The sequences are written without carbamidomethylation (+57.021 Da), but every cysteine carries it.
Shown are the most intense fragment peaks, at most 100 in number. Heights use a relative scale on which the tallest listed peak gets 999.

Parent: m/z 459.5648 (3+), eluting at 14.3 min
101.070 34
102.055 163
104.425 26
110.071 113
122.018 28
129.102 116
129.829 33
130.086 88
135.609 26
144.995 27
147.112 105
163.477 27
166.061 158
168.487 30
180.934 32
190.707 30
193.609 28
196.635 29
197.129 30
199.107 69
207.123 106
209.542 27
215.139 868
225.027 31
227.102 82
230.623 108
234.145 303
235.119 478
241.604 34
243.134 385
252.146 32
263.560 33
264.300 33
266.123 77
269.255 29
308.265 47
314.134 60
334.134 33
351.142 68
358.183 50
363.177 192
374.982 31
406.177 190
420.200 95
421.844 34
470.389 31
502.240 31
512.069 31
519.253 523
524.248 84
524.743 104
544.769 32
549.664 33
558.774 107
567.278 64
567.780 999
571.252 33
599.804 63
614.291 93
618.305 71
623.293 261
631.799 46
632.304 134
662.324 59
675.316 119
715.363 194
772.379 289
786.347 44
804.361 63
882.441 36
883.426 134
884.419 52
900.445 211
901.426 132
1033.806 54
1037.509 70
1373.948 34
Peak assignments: y(1) +K at 147.112 | y(2) +S at 234.145 | y(4)²⁺ +PE at 230.623 | y(6) +GT at 618.305 | y(7) +P at 715.363 | y(7)²⁺ at 358.183 | y(8) +G at 772.379 | y(9) +Q at 900.445 | y(10) +H at 1037.509 | y(10)²⁺ at 519.253 | y(11)²⁺ +P at 567.780 | y(12)²⁺ +E at 632.304 | b(2) +LE at 243.134 | b(6) at 662.324 | y(1)-H2O at 129.102 | y(1)-NH3 at 130.086 | y(9)-H2O at 882.441 | y(9)-NH3 at 883.426 | y(11)-H2O²⁺ at 558.774 | y(12)-H2O²⁺ at 623.293 | a(2) at 215.139 | TP internal at 199.107 | PH-CO internal at 207.123 | EP internal at 227.102 | PH internal at 235.119 | HQ internal at 266.123 | PES internal at 314.134 | PHQ internal at 363.177 | PHQG internal at 420.200 | Imm-Q at 101.070 | Imm-E at 102.055 | Imm-H at 110.071
Peptide: LEPHQGPGTPESK
Confidence: high
Modifications: none; Molecular formula: C59H93N17O21; Precursor error: -0.5 ppm; Bond coverage: 10 of 12; Protein: Nuclear mitotic apparatus protein 1 (NUMA1, Q14980); Protein positions: 1992-2004; Organism: Homo sapiens

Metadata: The sample is from Homo sapiens. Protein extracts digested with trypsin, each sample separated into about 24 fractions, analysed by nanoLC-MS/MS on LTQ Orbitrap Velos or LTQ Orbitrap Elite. Ion dissociation was performed by HCD.